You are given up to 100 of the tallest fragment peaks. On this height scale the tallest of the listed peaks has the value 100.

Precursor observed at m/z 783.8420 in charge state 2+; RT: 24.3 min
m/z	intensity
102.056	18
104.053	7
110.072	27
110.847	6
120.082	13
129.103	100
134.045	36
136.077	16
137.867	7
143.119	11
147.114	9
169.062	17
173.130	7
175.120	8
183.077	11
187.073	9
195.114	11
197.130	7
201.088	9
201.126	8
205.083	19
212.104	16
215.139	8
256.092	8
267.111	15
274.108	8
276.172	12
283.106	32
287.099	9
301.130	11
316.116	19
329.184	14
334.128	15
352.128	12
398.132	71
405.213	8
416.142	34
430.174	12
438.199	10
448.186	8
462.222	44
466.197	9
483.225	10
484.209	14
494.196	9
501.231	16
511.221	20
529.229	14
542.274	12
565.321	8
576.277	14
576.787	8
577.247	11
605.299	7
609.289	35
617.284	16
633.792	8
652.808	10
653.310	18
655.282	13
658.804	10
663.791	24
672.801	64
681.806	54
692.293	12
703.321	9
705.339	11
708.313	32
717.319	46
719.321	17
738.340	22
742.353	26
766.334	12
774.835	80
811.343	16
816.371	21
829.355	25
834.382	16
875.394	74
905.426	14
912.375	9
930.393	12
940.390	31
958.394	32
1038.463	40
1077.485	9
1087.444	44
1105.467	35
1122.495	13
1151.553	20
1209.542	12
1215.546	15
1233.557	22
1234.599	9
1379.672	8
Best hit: EGNDLYHEFKEAD [99%]
Chemical formula: C68H95N17O26; Precursor error: +3.8 ppm; Cleavages seen: 12 of 12; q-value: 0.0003; Cleavage: one end was not made by the enzyme
Peaks accounted for: {"a1": 102.056, "immonium H": 110.072, "immonium F": 120.082, "y1": 134.045, "immonium Y": 136.077, "b2-H2O": 169.062, "EA-H2O internal": 183.077, "b2": 187.073, "EA internal": 201.088, "y2": 205.083, "HE internal": 267.111, "FK internal": 276.172, "b3-H2O": 283.106, "GND internal": 287.099, "YH internal": 301.130, "y3-H2O": 316.116, "KEA internal": 329.184, "y3": 334.128, "b4-H2O": 398.132, "EFK internal": 405.213, "b4": 416.142, "YHE internal": 430.174, "y7^2": 438.199, "y4": 462.222, "a5": 501.231, "b5-H2O": 511.221, "b5": 529.229, "HEFK internal": 542.274, "y9^2": 576.277, "YHEF internal": 577.247, "y5": 609.289, "b10^2": 617.284, "y10^2": 633.792, "b11-H2O^2": 672.801, "b11^2": 681.806, "b6": 692.293, "b12-H2O^2": 708.313, "b12^2": 717.319, "y12^2": 719.321, "y6": 738.340, "parent-H2O^2": 774.835, "b7-H2O": 811.343, "b7": 829.355, "y7": 875.394, "b8-H2O": 940.390, "b8": 958.394, "y8": 1038.463, "b9-H2O": 1087.444, "b9": 1105.467, "y9": 1151.553, "b10-H2O": 1215.546, "b10": 1233.557}

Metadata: Experimental condition: material: cells; genotype: wild type; treatment: electron donor: methanol; dose: 20 mM; medium: sulfate basal medium with cobalt and vitamin B12; time: mid-exponential phase. Proteins were cut into peptides with trypsin. Spectra were recorded on Orbitrap Exploris 480 using HCD fragmentation.